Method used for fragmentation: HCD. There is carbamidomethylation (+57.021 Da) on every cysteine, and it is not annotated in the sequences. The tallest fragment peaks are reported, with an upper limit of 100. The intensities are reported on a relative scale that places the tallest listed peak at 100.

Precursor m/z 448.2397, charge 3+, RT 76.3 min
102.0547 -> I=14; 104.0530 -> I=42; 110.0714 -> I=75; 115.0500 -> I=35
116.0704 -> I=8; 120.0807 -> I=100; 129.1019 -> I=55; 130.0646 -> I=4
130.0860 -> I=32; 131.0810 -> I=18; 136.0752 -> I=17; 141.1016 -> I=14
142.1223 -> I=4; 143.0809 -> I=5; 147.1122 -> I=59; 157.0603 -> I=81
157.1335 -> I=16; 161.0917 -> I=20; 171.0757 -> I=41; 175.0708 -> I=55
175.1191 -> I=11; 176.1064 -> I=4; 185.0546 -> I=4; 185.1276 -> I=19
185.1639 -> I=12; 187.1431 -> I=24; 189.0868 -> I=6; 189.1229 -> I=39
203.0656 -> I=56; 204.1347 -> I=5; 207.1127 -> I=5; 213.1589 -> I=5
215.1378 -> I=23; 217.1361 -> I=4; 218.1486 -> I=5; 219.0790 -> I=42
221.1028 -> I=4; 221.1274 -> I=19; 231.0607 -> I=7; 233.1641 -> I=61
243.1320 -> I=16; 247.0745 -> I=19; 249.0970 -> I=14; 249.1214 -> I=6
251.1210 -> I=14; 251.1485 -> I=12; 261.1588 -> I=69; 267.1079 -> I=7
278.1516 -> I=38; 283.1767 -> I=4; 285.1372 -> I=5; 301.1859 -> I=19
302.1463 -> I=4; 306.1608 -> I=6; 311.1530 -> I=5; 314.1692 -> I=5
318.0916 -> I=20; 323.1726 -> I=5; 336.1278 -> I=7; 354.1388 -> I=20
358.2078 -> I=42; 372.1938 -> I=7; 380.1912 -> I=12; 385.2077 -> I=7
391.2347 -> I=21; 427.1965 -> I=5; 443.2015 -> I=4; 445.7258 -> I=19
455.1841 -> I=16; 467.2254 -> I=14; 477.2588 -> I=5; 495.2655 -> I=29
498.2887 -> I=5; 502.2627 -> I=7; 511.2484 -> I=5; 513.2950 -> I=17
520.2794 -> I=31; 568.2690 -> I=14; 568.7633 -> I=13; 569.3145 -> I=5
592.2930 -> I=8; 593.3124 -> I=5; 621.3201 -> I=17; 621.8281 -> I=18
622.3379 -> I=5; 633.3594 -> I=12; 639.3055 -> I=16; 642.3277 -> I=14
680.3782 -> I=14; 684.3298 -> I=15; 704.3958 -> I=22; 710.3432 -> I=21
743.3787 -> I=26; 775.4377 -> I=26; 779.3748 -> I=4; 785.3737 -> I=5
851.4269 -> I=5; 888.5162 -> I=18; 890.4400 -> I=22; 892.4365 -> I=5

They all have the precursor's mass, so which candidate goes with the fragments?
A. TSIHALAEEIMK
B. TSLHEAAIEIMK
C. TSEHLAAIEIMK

Chosen: C (TSEHLAAIEIMK). The number of matched b and y ions is 6 for A, 12 for B and 14 for C.

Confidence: 0.99
Ions assigned:
147.1122	y1 +K
278.1516	y2 +M
391.2347	y3 +I
520.2794	y4 +E
633.3594	y5 +I
704.3958	y6 +A
775.4377	y7 +A
888.5162	y8 +L
513.2950	y9(2+) +H
189.0868	b2 +TS
455.1841	b4 +EH
568.2690	b5 +L
639.3055	b6 +A
710.3432	b7 +A
129.1019	y1-H2O
130.0860	y1-NH3
502.2627	y4-H2O
171.0757	b2-H2O
311.1530	b6-H2O(2+)
161.0917	a2
314.1692	internal-AIE
336.1278	internal-SEH-H2O
354.1388	internal-SEH
380.1912	internal-EHL
385.2077	internal-AAIE
467.2254	internal-SEHL
102.0547	imm E
104.0530	imm M
110.0714	imm H